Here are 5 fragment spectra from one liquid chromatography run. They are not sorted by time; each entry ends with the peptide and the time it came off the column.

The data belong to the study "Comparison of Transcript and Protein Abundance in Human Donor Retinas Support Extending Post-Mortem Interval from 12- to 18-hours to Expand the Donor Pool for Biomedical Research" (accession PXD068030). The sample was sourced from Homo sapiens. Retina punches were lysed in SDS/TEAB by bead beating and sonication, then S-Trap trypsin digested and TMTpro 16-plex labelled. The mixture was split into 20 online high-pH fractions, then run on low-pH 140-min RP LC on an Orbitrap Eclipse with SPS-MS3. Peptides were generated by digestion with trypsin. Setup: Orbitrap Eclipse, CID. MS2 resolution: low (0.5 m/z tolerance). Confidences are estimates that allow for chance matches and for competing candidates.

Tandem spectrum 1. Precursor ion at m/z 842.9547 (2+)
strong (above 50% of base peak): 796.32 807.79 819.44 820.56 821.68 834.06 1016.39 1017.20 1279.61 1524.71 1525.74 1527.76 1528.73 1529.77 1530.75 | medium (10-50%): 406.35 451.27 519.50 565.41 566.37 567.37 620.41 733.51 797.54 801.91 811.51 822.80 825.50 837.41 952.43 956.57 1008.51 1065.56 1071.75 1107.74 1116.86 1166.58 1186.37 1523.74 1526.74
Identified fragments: 837.41 (y6); 952.43 (y7 +D); 1065.56 (y8 +I); 1166.58 (y9 +T); 1279.61 (y10 +L); 406.35 (b1 +[+304.2071]-T); 519.50 (b2 +L); 620.41 (b3 +T); 733.51 (b4 +I); 1008.51 (b6 +DC[+57.0215]); 1107.74 (b7 +V); 834.06 (parent-H2O++)
Top candidate: [+304.2071]-TLTIDC[+57.0215]VQFQR
Confidence: 0.99
Alternatives: nothing close
RT (min): 61.6

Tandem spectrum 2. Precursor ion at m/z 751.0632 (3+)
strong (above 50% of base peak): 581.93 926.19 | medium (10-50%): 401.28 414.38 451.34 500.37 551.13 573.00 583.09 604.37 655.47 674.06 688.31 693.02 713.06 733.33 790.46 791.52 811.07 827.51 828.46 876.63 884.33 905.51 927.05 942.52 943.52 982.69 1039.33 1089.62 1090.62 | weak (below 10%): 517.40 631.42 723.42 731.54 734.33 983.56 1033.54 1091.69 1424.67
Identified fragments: 401.28 (y3 +ILR); 500.37 (y4 +V); 631.42 (y5 +M); 827.51 (y7 +PV); 414.38 (y7++); 942.52 (y8 +D); 1089.62 (y9 +F); 674.06 (y11++ +QE); 731.54 (y12++ +D); 604.37 (b3 +[+304.2071]-AEV); 790.46 (b4 +W); 905.51 (b5 +D); 1033.54 (b6 +Q); 517.40 (b6++); 581.93 (b7++ +E); 655.47 (b8++ +F); 1424.67 (b9 +D); 713.06 (b9++); 811.07 (b11++ +PV); 876.63 (b12++ +M); 926.19 (b13++ +V); 982.69 (b14++ +I); 1039.33 (b15++ +L); 791.52 (b4 13C); 828.46 (y7 13C); 943.52 (y8 13C); 1090.62 (y9 13C)
Top candidate: [+304.2071]-AEVWDQEFDPVMVILR
Confidence: 0.99
Alternatives: nothing close
RT (min): 105.6

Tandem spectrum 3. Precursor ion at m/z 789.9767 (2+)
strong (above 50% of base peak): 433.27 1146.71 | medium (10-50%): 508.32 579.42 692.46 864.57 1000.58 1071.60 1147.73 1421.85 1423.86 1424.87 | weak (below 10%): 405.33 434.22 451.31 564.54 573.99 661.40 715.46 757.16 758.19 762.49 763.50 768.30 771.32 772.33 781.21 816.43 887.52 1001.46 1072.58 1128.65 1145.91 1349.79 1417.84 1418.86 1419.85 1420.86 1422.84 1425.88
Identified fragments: 451.31 (y1 +K[+304.2071]); 508.32 (y2 +G); 579.42 (y3 +A); 692.46 (y4 +L); 763.50 (y5 +A); 864.57 (y6 +T); 1146.71 (y9 +PGQ); 573.99 (y9++); 433.27 (b1 +[+304.2071]-Q); 715.46 (b4 +PGQ); 816.43 (b5 +T); 887.52 (b6 +A); 1000.58 (b7 +L); 1071.60 (b8 +A); 405.33 (a1); 781.21 (parent-H2O++); 1001.46 (b7 13C); 1072.58 (b8 13C); 1147.73 (y9 13C)
Top candidate: [+304.2071]-QPGQTALAGK[+304.2071]
Confidence: 0.99
Alternatives: nothing close
RT (min): 37.7

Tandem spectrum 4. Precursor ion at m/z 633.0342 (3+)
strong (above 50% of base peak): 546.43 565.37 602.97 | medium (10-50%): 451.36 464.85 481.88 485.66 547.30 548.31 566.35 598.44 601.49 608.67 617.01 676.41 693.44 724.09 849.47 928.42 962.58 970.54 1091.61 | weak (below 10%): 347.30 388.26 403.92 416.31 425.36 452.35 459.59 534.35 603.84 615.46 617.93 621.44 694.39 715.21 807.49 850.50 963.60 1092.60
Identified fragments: 451.36 (y1 +K[+304.2071]); 565.37 (y2 +N); 693.44 (y3 +Q); 347.30 (y3++); 403.92 (y4++ +L); 849.47 (b5); 425.36 (b5++); 962.58 (b6 +I); 481.88 (b6++); 1091.61 (b7 +E); 546.43 (b7++); 602.97 (b8++ +L); 724.09 (b10++ +QN); 548.31 (y2-NH3); 676.41 (y3-NH3); 416.31 (b5-H2O++); 621.44 (a3); 452.35 (y1 13C); 566.35 (y2 13C); 694.39 (y3 13C); 850.50 (b5 13C); 963.60 (b6 13C); 1092.60 (b7 13C)
Top candidate: [+304.2071]-NTESIIELQNK[+304.2071]
Confidence: 0.99
Alternatives: nothing close
RT (min): 57.6

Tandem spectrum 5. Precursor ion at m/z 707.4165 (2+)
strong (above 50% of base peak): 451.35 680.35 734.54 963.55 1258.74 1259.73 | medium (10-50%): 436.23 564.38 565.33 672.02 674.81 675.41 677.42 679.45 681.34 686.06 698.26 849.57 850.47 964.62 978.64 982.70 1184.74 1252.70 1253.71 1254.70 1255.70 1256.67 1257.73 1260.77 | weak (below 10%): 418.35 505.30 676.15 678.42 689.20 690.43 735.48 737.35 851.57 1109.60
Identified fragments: 451.35 (y1 +K[+304.2071]); 564.38 (y2 +I); 677.42 (y3 +L); 734.54 (y4 +G); 849.57 (y5 +D); 978.64 (y6 +E); 436.23 (b1 +[+304.2071]-M); 565.33 (b2 +E); 680.35 (b3 +D); 737.35 (b4 +G); 850.47 (b5 +L); 963.55 (b6 +I); 698.26 (parent-H2O++); 681.34 (b3 13C); 735.48 (y4 13C); 851.57 (b5 13C); 964.62 (b6 13C)
Top candidate: [+304.2071]-MEDGLIK[+304.2071]
Confidence: 0.99
Alternatives: nothing close
RT (min): 55.3